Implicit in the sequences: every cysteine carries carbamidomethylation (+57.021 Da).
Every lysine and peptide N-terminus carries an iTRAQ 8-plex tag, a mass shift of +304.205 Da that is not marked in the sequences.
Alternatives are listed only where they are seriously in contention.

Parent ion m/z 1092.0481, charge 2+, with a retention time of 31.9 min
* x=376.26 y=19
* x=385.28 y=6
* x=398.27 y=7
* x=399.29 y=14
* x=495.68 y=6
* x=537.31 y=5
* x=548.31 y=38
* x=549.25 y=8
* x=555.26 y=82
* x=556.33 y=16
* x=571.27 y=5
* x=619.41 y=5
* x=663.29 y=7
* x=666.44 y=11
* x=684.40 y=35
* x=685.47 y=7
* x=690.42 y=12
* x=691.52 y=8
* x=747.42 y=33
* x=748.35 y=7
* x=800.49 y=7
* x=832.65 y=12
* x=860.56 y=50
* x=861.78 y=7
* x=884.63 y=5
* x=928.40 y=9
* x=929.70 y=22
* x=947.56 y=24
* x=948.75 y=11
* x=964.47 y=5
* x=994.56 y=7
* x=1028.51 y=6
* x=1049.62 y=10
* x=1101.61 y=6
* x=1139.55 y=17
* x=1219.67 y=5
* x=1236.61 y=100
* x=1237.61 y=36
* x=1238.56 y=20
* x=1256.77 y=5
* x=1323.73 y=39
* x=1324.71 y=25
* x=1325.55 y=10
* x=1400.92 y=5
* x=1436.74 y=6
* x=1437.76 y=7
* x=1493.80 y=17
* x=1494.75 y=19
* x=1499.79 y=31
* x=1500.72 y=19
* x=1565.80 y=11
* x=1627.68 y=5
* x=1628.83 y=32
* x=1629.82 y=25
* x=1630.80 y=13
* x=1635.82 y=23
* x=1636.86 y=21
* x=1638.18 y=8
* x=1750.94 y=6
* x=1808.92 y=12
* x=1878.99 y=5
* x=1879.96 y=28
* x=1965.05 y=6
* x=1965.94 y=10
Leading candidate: AGDAAGISPGPGEDEPPVSR (very strong)
PTMs: only the fixed ones
Chemical formula: C85[13C]7H147N26[15N]O34
Calculated monoisotopic mass: 2182.0809 Da
Error: +0.3 ppm
Explained intensity: 75%
Cleavages seen: 13 of 19
Protein: Low-density lipoprotein receptor-related protein 11 (Lrp11, F1M753)
Neutral mass: 2182.082 Da
Interpreted peaks: 1236.61 is y12 | 555.26 is y5 | 860.56 is b7 | 1323.73 is y13 | 548.31 is b3 | 1237.61 is y12 isotope | 684.40 is y6 | 747.42 is b6 | 1628.83 is b15 | 1499.79 is b14 | 1629.82 is b15 isotope | 1324.71 is y13 isotope | 947.56 is b8 | 1635.82 is y17 | 1636.86 is y17 isotope | 376.26 is b1 | 1494.75 is y15 isotope | 1500.72 is b14 isotope | 1139.55 is y11 | 1493.80 is y15 | 556.33 is y5 isotope | 690.42 is b5 | 832.65 is a7 | 948.75 is b8 isotope | 666.44 is y6-H2O | 928.40 is y8 | 549.25 is b3 isotope | 685.47 is y6 isotope | 748.35 is b6 isotope | 1436.74 is y14 | 1750.94 is y18 | 1101.61 is b10 | 619.41 is b4 | 537.31 is y5-H2O | 1219.67 is y12-NH3

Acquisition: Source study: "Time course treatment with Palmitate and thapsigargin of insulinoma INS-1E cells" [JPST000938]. This one is from Rattus rattus. Recorded for this sample: material: INS-1E insulinoma cells; strain: INS-1E. Digestion of the proteins employed trypsin. Instrument = LTQ Orbitrap Velos; fragmentation = CID. Fragment masses are of low resolution, good to about 0.5 m/z.